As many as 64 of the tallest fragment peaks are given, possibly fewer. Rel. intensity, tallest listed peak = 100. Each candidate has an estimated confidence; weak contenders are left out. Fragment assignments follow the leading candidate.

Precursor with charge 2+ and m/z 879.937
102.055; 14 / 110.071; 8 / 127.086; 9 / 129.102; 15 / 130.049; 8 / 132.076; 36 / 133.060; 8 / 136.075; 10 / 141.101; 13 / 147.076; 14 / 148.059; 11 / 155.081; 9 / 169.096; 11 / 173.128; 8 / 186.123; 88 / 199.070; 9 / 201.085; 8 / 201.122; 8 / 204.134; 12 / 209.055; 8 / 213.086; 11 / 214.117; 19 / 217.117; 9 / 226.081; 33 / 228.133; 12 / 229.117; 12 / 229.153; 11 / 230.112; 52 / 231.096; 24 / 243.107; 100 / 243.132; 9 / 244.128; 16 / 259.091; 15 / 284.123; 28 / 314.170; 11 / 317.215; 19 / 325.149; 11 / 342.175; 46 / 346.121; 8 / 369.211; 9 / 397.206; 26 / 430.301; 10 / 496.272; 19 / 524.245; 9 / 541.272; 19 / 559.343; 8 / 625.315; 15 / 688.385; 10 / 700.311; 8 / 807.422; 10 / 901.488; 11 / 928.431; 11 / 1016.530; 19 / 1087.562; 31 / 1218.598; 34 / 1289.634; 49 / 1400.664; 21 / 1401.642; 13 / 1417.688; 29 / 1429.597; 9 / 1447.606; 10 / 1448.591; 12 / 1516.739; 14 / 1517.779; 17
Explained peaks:
  204.134 y2 +GK
  317.215 y3 +L
  430.301 y4 +I
  559.343 y5 +E
  688.385 y6 +E
  901.488 y8 +NV
  1016.530 y9 +D
  1087.562 y10 +A
  1218.598 y11 +M
  1289.634 y12 +A
  1417.688 y13 +Q
  1516.739 y14 +V
  243.107 b2 +NQ
  342.175 b3 +V
  541.272 b5 +QA
  129.102 y1-H2O
  186.123 y2-H2O
  1400.664 y13-NH3
  226.081 b2-NH3
  325.149 b3-NH3
  524.245 b5-NH3
  201.122 VE-CO internal
  214.117 NV internal
  228.133 QV internal
  229.117 VE internal
  231.096 EE-CO internal
  243.132 EI internal
  259.091 EE internal
  102.055 immonium E
Best match: NQVQAMADNVEEILGK [0.99]
Molecular formula: C73H123N21O27S; Calculated monoisotopic mass: 1757.8618 Da; Bond coverage: 12 of 15; Protein: Ribosomal silencing factor RsfS (rsfS, A0ABX6J352); Protein positions: 46-61

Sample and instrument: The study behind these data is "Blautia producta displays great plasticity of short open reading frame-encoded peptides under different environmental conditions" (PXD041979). Sample origin: Blautia producta ATCC 27340 = DSM 2950. The proteins were cleaved with trypsin. Fragment ions were generated by HCD.